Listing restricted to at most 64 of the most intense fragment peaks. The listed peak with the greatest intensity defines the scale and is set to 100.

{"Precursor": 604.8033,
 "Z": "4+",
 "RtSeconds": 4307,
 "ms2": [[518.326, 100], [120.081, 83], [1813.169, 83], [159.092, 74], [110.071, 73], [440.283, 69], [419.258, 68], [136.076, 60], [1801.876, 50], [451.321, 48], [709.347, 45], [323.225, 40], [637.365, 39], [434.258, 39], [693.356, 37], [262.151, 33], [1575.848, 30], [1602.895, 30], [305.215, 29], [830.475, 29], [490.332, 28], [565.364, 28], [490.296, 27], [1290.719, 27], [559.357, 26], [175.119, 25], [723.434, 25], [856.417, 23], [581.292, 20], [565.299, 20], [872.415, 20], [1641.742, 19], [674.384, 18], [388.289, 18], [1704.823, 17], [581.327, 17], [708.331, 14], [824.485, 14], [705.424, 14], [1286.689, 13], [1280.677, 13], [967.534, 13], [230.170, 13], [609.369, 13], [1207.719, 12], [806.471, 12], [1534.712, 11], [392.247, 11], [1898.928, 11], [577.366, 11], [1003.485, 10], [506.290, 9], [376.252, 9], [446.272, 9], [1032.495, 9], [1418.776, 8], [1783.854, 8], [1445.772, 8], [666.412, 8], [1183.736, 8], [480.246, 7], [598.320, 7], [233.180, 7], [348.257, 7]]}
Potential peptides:
  (+304.21)-EMQYFM(+15.99)QQWTGTNK(+304.21)	very likely, 95%
PTMs: a TMTpro tag on the N-terminus, oxidation on M6 and a TMTpro tag on K14; Theoretical neutral mass: 2415.1848 Da; Error: -0.3 ppm; Bond coverage: 10 of 13; Organism: Rattus norvegicus; Precursor neutral mass: 2415.184 Da
Assignments:
* 451.321 = y1
* 565.364 = y2
* 666.412 = y3
* 723.434 = y4
* 824.485 = y5
* 434.258 = b1
* 565.299 = b2
* 693.356 = b3
* 856.417 = b4
* 1003.485 = b5
* 705.424 = y4-H2O
* 806.471 = y5-H2O
* 120.081 = imm F
* 136.076 = imm Y
* 159.092 = imm W
* 305.215 = cleaved tag

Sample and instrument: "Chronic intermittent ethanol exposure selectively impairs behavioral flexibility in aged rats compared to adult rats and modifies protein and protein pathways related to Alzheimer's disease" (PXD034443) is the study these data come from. The sample was sourced from Rattus norvegicus. Sample conditions: material: hippocampus; time: aged (70 weeks old at start); tmt mix: ethanol gavage and water gavage rats; fraction: 7. Cleavage enzyme: trypsin. The mass spectrometer was Q Exactive HF.